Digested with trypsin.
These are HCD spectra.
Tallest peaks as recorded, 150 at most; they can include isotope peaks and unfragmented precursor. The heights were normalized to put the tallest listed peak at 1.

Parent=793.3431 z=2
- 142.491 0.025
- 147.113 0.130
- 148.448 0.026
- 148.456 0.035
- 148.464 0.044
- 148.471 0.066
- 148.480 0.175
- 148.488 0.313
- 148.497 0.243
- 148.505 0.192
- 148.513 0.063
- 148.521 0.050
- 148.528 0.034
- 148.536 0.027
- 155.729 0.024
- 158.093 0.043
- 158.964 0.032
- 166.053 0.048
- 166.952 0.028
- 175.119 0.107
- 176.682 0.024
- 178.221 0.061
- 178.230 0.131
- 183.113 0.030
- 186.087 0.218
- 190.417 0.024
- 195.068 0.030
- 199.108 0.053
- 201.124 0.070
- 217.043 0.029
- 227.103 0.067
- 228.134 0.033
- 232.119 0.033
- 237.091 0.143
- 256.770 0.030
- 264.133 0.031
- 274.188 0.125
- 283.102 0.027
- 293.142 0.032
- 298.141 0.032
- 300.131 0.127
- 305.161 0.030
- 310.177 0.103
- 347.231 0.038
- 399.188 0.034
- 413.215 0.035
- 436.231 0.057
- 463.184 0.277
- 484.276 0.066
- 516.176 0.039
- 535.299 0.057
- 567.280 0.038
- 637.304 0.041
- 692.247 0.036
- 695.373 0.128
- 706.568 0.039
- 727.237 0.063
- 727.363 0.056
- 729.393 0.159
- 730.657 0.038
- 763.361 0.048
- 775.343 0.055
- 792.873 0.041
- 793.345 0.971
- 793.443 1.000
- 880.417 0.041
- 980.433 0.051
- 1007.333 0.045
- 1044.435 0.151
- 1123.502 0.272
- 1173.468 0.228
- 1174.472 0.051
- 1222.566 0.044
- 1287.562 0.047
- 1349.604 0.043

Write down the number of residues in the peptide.
It contains 13 residues.

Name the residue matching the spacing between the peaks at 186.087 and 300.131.
Gap of 114.044 observed, consistent with residue mass 114.043 for asparagine (N).

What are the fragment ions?
y(1)+ +K 147.11; y(2)+ +Y 310.18; y(8)+ 1044.44; y(9)+ +E 1173.47; b(2)+ +NA 186.09; b(3)+ +N 300.13; b(4)+ +L 413.22; y(8)-CH4SO+ 980.43; y(10)-CH4SO+ 1222.57; b(3)-NH3+ 283.10; a(2)+ 158.09; parent++ 793.35; y(9)+ isotope 1174.47

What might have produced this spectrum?
NANLEDTQNM[Oxidation]EYK [very high]

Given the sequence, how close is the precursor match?
The error is -0.6 ppm relative to the theoretical m/z of 793.3436.

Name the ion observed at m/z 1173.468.
At m/z 1173.468: y(9)+, corresponding to the last 9 residues (EDTQNMEYK), charge 1+.